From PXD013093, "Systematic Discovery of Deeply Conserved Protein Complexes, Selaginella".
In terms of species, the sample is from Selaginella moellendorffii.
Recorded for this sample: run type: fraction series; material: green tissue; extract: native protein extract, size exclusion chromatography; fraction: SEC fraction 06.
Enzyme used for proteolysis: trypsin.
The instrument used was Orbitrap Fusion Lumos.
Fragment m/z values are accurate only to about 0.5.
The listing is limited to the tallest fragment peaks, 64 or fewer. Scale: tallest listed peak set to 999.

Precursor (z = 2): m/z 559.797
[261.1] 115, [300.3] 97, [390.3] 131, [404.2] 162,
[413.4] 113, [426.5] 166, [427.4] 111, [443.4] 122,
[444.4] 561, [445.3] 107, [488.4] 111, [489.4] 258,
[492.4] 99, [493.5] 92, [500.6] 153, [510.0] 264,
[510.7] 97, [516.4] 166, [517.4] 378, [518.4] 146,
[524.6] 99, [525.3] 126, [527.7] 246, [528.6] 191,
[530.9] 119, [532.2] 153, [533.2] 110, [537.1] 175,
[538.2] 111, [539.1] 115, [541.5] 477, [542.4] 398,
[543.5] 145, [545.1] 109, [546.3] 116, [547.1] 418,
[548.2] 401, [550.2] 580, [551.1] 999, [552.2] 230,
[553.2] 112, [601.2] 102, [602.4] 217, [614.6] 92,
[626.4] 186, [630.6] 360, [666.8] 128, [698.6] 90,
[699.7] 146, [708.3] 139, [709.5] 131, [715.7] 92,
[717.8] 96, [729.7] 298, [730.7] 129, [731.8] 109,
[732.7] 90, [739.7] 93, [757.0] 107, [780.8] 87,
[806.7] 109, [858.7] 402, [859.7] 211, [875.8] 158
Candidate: M(ox)IEVILNDR
Conf.: 0.99
Other possibilities: n/a
Chemical formula: C47H83N13O16S; Calculated mass: 1117.5801 Da; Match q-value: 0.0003; Species: Selaginella moellendorffii; Precursor neutral mass: 1117.579 Da; Order taken from the database: M1-I2, N7-R9
Ions assigned: 261.1 (b2), 390.3 (b3), 404.2 (y3), 489.4 (b4), 517.4 (y4), 518.4 (y4+i), 551.1 (prec-H2O^2), 602.4 (b5), 630.6 (y5), 715.7 (b6), 729.7 (y6), 730.7 (y6+i), 858.7 (y7), 859.7 (y7+i)